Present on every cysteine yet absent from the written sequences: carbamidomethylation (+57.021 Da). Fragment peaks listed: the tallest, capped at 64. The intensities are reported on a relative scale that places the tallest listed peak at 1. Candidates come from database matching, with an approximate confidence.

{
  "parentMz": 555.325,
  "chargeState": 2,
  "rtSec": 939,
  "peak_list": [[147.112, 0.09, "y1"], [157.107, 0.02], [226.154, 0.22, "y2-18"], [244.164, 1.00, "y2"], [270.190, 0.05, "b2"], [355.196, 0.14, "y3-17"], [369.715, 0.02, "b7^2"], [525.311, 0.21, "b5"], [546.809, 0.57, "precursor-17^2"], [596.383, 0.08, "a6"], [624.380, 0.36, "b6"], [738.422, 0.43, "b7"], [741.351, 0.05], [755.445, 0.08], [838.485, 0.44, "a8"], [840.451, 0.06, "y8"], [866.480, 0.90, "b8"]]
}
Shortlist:
- RLPSAVNQPK [confident]
PTMs: none; Elemental formula: C48H84N16O14; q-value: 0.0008; Precursor neutral mass: 1108.635 Da

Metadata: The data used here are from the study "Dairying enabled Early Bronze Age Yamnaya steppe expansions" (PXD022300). Experimental condition: organism: Homo sapiens; material: dental calculus (ancient). Digestion of the proteins employed trypsin. The measurements were made on Q Exactive HF.